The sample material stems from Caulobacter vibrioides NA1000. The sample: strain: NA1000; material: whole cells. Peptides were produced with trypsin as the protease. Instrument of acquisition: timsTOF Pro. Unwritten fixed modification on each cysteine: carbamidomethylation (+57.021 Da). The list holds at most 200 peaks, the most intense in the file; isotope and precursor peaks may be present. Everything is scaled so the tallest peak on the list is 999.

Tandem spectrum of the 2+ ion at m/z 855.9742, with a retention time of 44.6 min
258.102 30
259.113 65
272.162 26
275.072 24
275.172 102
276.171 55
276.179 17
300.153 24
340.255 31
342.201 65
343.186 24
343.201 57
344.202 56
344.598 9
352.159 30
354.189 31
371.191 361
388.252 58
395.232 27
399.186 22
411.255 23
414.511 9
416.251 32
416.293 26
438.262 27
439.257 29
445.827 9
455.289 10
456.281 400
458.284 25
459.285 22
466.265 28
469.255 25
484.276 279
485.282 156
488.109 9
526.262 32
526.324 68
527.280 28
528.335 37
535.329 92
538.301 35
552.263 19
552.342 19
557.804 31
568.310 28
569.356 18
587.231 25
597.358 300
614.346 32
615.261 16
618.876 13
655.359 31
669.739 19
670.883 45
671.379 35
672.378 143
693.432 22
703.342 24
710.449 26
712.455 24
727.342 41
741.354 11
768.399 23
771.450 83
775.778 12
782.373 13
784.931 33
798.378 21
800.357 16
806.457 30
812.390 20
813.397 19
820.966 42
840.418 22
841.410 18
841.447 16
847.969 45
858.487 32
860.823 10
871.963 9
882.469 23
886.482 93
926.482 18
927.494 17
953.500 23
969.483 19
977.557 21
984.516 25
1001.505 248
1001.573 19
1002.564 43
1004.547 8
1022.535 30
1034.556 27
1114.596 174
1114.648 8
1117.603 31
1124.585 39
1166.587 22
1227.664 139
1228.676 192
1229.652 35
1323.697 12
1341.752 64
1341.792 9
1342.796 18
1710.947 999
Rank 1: AADLLIIDDVHFIAGK
Posterior probability: 99%
PTMs: none; Organism: Caulobacter vibrioides; Observed mass: 1709.934 Da
Marked peaks: 275.17 [y3], 342.20 [internal DLL], 352.16 [internal DVH], 371.19 [b4], 388.25 [y4], 455.29 [internal DLLI], 456.28 [a5], 466.27 [b5-H2O], 469.26 [internal HFIA], 484.28 [b5], 485.28 [b5 isotope], 535.33 [y5], 557.80 [y10^2], 597.36 [b6], 614.35 [y11^2], 655.36 [y6-NH3], 670.88 [y12^2], 671.38 [y12^2 isotope], 672.38 [y6], 710.45 [b7], 771.45 [y7], 784.93 [y14^2], 886.48 [y8], 1001.51 [y9], 1114.60 [y10], 1227.66 [y11], 1228.68 [y11 isotope], 1323.70 [b12], 1710.95 [prec]